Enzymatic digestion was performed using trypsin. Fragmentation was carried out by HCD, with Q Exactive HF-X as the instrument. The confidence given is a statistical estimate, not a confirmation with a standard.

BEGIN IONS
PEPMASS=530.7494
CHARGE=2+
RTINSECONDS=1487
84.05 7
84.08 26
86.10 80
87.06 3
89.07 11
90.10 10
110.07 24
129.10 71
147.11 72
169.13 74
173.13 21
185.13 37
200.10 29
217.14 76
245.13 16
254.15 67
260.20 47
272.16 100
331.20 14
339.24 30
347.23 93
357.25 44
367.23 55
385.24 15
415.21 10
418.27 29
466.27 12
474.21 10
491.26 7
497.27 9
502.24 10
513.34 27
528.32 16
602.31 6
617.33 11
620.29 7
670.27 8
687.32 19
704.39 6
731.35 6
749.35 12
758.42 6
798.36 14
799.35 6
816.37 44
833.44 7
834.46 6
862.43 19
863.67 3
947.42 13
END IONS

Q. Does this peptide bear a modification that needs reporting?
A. No, there is none to report.

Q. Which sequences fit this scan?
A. LMENASHMK
Confidence: 99%

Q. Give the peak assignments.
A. [(86.10, "imm(L/I)"), (217.14, "a2"), (147.11, "y1"), (129.10, "y1-H2O"), (816.37, "y7"), (84.08, "imm(K-NH3)"), (110.07, "imm(H)"), (687.32, "y6"), (245.13, "b2"), (798.36, "y7-H2O"), (947.42, "y8"), (502.24, "y4"), (415.21, "y3"), (474.21, "y8^2"), (84.05, "imm(E-H2O)"), (87.06, "imm(N)")]

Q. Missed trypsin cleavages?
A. No, none.

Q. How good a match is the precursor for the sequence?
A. Theoretical m/z = 530.7493, thus error = +0.1 ppm.